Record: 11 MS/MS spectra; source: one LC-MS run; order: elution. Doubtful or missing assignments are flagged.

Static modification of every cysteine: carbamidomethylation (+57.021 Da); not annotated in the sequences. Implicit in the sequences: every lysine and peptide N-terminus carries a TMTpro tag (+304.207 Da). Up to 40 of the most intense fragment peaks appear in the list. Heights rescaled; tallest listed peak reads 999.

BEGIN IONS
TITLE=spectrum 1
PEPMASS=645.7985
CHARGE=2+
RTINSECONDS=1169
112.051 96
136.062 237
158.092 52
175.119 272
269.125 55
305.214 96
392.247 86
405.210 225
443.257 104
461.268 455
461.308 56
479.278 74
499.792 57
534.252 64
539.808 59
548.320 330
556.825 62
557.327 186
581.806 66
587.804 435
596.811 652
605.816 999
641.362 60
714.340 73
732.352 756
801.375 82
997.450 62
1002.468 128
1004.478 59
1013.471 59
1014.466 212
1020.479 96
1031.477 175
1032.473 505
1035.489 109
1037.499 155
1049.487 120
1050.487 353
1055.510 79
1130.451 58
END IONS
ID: SS(ph)PTETER [0.98]
Intensity explained: 36%
Cleavages seen: 5 of 7
Protein match: Protein S100-A11 (S100A11, P31949)
Fragment ions: y(1) at 175.12, y(3) at 405.21, y(4) at 534.25, y(6) at 732.35, b(1) at 392.25, y(1)-NH3 at 158.09, y(6)-H2O at 714.34, y(7)-H3PO4 at 801.38, b(2)-H3PO4 at 461.27, parent-H3PO4++ at 596.81, cleaved tag at 305.21

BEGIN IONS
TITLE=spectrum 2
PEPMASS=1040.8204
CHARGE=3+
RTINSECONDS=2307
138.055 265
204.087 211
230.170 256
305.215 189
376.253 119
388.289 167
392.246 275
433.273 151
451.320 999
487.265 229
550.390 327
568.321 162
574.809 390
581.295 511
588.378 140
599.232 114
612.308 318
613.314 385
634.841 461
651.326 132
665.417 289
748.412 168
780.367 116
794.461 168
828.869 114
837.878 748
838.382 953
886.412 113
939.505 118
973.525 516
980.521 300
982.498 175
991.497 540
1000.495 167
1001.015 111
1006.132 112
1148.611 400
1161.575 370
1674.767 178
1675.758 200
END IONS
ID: SPSQNSQQSFDSSS(ph)PPTPQCHK at M+1 [0.45]; else SPSQNSQQSFDS(ph)SSPPTPQCHK at M+1 [0.20]; else SPSQNSQQSFDSS(ph)SPPTPQCHK at M+1 [0.15]
Too few site-determining ions to place the modification firmly.
Fragment ions for the first candidate: y(1) at 451.32, y(2) at 588.38, y(3) at 748.41, y(5) at 973.53, y(5)++ at 487.27, y(8)++ at 634.84, b(1) at 392.25, b(8) at 1161.58, cleaved tag at 305.22

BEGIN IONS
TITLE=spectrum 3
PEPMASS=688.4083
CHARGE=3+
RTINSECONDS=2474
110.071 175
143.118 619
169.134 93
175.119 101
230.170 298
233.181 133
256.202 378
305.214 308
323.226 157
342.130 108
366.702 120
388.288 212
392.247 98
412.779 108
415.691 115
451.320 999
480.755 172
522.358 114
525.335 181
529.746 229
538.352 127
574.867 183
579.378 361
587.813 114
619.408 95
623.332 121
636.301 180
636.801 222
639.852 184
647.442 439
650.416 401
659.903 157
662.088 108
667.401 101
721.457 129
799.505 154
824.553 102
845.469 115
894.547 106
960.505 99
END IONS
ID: SKPGAVST(ph)PVK [0.60]; else SKPGAVS(ph)TPVK [0.40]
Too few site-determining ions to place the modification firmly.
Protein match: Tight junction protein 1 (TJP1, Q07157)
Fragment ions for the first candidate: y(1) at 451.32, y(3) at 647.44, b(1) at 392.25, b(2) at 824.55, b(2)++ at 412.78, b(5)++ at 525.34, b(6)++ at 574.87, b(8)-H3PO4++ at 659.90, cleaved tag at 305.21

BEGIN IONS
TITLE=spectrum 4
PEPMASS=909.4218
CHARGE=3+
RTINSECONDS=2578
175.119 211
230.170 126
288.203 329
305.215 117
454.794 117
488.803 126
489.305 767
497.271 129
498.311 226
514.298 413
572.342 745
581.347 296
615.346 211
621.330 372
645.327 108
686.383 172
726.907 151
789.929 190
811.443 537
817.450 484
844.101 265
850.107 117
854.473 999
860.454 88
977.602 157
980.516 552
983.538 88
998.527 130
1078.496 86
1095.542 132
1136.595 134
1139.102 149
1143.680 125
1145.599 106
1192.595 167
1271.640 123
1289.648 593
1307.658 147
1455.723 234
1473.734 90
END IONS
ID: GNKS(ph)PS(ph)PPDGS(ph)PAATPEIR [0.98]
Intensity explained: 55%
Cleavages seen: 8 of 18
Protein match: Myc box-dependent-interacting protein 1 (BIN1, O00499)
Fragment ions: y(1) at 175.12, y(2) at 288.20, y(4) at 514.30, y(5) at 615.35, y(6) at 686.38, y(8) at 854.47, y(10) at 1078.50, b(3)++ at 454.79, y(4)-NH3 at 497.27, y(10)-H3PO4 at 980.52, y(11)-H3PO4 at 1095.54, y(12)-H3PO4 at 1192.60, y(13)-H3PO4 at 1289.65, y(13)-H3PO4++ at 645.33, b(4)-H3PO4 at 977.60, b(4)-H3PO4++ at 489.31, b(6)-H3PO4++ at 621.33, cleaved tag at 305.22

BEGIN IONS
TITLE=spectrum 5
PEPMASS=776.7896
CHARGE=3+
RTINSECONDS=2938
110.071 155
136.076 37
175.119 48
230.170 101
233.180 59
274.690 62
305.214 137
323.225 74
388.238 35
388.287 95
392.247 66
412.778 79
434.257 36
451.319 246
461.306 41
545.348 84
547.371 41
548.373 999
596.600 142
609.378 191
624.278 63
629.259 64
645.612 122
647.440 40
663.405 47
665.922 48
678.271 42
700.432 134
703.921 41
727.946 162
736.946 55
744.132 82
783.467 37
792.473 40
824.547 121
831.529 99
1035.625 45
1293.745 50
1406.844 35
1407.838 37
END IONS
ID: SKPPAQLS(ph)PSVPK [0.99]
Intensity explained: 63%
Cleavages seen: 10 of 12
Protein match: DNA repair protein XRCC1 (XRCC1, P18887)
Fragment ions: y(1) at 451.32, y(2) at 548.37, y(2)++ at 274.69, y(3) at 647.44, y(5) at 831.53, b(1) at 392.25, b(2) at 824.55, b(2)++ at 412.78, b(3)++ at 461.31, b(5)++ at 545.35, b(6)++ at 609.38, b(7)++ at 665.92, y(11)-H3PO4 at 1406.84, y(11)-H3PO4++ at 703.92, b(8)-H3PO4++ at 700.43, b(10)-H3PO4++ at 792.47, parent-H3PO4+++ at 744.13, cleaved tag at 305.21, y(11)-H3PO4 M+1 at 1407.84

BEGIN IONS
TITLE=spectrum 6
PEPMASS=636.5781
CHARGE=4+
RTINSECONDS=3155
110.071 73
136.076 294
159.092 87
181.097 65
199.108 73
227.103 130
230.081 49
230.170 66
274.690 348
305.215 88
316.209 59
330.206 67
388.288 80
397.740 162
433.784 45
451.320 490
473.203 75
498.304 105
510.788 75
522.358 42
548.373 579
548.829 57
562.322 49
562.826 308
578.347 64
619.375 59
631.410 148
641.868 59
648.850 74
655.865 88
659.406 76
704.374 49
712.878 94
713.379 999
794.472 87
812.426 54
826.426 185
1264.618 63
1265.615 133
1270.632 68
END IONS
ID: KEEEWDPEYT(ph)PK [0.99]
Intensity explained: 76%
Cleavages seen: 8 of 11
Protein match: Bcl-2-associated transcription factor 1 (BCLAF1, Q9NYF8)
Fragment ions: y(1) at 451.32, y(2) at 548.37, y(2)++ at 274.69, b(2)++ at 433.78, b(3)++ at 498.30, b(4)++ at 562.83, b(5)++ at 655.87, b(6)++ at 713.38, b(8)++ at 826.43, y(3)-H3PO4 at 631.41, y(3)-H3PO4++ at 316.21, y(4)-H3PO4 at 794.47, y(4)-H3PO4++ at 397.74, y(6)-H3PO4++ at 510.79, b(6)-H2O++ at 704.37, int. PE-CO at 199.11, int. PE at 227.10, Y immonium at 136.08, W immonium at 159.09, cleaved tag at 305.22

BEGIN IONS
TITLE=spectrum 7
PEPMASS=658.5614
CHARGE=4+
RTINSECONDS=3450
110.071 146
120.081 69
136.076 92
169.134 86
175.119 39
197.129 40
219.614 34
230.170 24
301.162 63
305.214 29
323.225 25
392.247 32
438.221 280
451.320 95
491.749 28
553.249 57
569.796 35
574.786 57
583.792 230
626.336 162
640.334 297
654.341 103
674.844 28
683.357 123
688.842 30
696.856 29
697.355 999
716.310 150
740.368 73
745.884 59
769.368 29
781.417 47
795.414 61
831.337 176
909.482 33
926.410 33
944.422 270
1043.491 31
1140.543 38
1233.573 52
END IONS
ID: SFDDRGPSLNPVLDYDHGS(ph)R [0.99]
Intensity explained: 82%
Cleavages seen: 10 of 19
Protein match: Matrin-3 (MATR3, P43243)
Fragment ions: y(1) at 175.12, b(1) at 392.25, b(3) at 654.34, b(4) at 769.37, b(6)++ at 491.75, b(8)++ at 583.79, b(9)++ at 640.33, b(10)++ at 697.36, b(11)++ at 745.88, b(12)++ at 795.41, y(3)-H3PO4 at 301.16, y(4)-H3PO4 at 438.22, y(4)-H3PO4++ at 219.61, y(5)-H3PO4 at 553.25, y(6)-H3PO4 at 716.31, y(7)-H3PO4 at 831.34, y(8)-H3PO4 at 944.42, y(9)-H3PO4 at 1043.49, y(10)-H3PO4 at 1140.54, b(8)-H2O++ at 574.79, b(10)-NH3++ at 688.84, int. PV-CO at 169.13, int. PV at 197.13, H immonium at 110.07, F immonium at 120.08, Y immonium at 136.08, cleaved tag at 305.21

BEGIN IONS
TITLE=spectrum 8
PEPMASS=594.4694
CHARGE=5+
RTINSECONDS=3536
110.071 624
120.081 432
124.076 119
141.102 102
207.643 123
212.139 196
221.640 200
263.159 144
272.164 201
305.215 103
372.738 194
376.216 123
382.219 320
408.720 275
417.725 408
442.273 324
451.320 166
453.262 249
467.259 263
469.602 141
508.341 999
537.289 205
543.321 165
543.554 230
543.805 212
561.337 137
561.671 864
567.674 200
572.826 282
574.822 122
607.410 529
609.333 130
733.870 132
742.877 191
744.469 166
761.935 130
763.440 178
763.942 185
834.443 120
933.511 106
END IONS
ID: HTFSGVAS(ph)VESS(ph)S(ph)GEAFHVGK [0.45]; else HTFSGVAS(ph)VES(ph)SS(ph)GEAFHVGK [0.40]; else HTFSGVAS(ph)VES(ph)S(ph)SGEAFHVGK [0.10]
Too few site-determining ions to place the modification firmly.
Protein match: Alpha-2-HS-glycoprotein (AHSG, P12763)
Fragment ions for the first candidate: y(1) at 451.32, y(2) at 508.34, y(3) at 607.41, y(4) at 744.47, y(4)++ at 372.74, y(8)++ at 574.82, b(1) at 442.27, b(1)++ at 221.64, b(2) at 543.32, b(2)++ at 272.16, b(5) at 834.44, b(5)++ at 417.73, b(6) at 933.51, b(6)++ at 467.26, y(9)-H3PO4++ at 609.33, b(2)-H2O++ at 263.16, b(5)-H2O++ at 408.72, b(8)-H3PO4++ at 537.29, H immonium at 110.07, F immonium at 120.08, cleaved tag at 305.22

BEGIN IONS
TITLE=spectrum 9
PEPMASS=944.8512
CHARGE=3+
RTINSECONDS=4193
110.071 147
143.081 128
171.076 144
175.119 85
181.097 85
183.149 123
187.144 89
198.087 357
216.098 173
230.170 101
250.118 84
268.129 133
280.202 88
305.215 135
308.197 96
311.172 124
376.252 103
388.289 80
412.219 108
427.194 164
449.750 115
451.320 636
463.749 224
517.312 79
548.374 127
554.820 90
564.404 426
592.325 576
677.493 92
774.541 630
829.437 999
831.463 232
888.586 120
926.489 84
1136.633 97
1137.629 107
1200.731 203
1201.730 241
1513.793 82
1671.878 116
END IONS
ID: ASEPGT(ph)PPLPTSLPSQNPILK [0.99]
Intensity explained: 67%
Cleavages seen: 8 of 20
Protein match: Serrate RNA effector molecule homolog (SRRT, Q9BXP5)
Fragment ions: y(1) at 451.32, y(2) at 564.40, y(3) at 677.49, y(4) at 774.54, y(5) at 888.59, y(8) at 1200.73, b(1) at 376.25, b(3) at 592.33, b(6)-H3PO4 at 829.44, b(7)-H3PO4 at 926.49, b(9)-H3PO4 at 1136.63, int. SQ-H2O at 198.09, int. SQ at 216.10, int. PPL at 308.20, int. PSQN at 427.19, cleaved tag at 305.22, b(9)-H3PO4 M+1 at 1137.63, y(8) M+1 at 1201.73

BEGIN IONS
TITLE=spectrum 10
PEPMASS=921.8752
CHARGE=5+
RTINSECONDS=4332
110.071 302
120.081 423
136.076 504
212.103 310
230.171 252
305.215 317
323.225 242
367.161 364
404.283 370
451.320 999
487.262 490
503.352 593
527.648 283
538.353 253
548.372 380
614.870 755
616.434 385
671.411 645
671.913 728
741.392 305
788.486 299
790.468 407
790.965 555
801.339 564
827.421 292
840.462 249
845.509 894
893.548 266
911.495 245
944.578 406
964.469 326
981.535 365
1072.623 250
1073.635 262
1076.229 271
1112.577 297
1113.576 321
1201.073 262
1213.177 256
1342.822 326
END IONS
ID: VVLGDGVQLPPGDYSTT(ph)PGGTLFSTT(ph)PGGTRIIYDRK at M+1 [0.10]; else VVLGDGVQLPPGDYS(ph)TT(ph)PGGTLFSTTPGGTRIIYDRK at M+1 [0.05]; else VVLGDGVQLPPGDYS(ph)TTPGGTLFSTT(ph)PGGTRIIYDRK at M+1 [0.05]; else VVLGDGVQLPPGDYSTTPGGTLFS(ph)TT(ph)PGGTRIIYDRK at M+1 [0.05]
Too few site-determining ions to place the modification firmly.
Fragment ions for the first candidate: y(1) at 451.32, y(11)++ at 790.47, b(1) at 404.28, b(2) at 503.35, b(3) at 616.43, b(5) at 788.49, b(6) at 845.51, b(7) at 944.58, b(8) at 1072.62, int. PGG at 212.10, int. PPGD at 367.16, F immonium at 120.08, Y immonium at 136.08, cleaved tag at 305.22, y(11)++ M+1 at 790.97, b(8) M+1 at 1073.64

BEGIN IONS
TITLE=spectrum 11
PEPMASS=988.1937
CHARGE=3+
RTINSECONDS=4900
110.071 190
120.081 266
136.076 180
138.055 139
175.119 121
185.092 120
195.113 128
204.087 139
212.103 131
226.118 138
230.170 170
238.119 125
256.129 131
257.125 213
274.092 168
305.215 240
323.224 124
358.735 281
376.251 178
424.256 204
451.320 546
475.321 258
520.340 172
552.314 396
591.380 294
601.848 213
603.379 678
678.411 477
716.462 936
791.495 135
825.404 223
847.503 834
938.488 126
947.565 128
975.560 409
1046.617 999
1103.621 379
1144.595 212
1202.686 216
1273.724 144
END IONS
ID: AVQLMQQVASNGATLPSALSAS(ph)K at M+2 [0.80]; else AVQLMQQVASN(deam)GATLPSALS(ph)ASK at M+1 [0.10]
Protein match: BAR/IMD domain-containing adapter protein 2 (BAIAP2, Q9UQB8)
Fragment ions for the first candidate: y(1) at 451.32, y(8) at 1144.60, b(1) at 376.25, b(2) at 475.32, b(3) at 603.38, b(4) at 716.46, b(5) at 847.50, b(6) at 975.56, b(7) at 1103.62, b(8) at 1202.69, b(9) at 1273.72, y(2)-H3PO4 at 520.34, y(3)-H3PO4 at 591.38, y(4)-H3PO4 at 678.41, y(5)-H3PO4 at 791.50, y(8)-H3PO4 at 1046.62, a(6) at 947.57, int. PS at 185.09, int. PSA-H2O at 238.12, int. PSA at 256.13, int. QQ at 257.13, cleaved tag at 305.22

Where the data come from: Sample origin: Homo sapiens. Conditions of this sample: strain: HEC-50B; material: cells; time: 12 days culture; extract: phosphopeptides (Fe-NTA enrichment); mixed conditions: wild type and MAPK14 knockout, 2D monolayer and 3D spheroid; fraction: 2. Digested with trypsin. How were the spectra acquired? On Orbitrap Exploris 480, using HCD.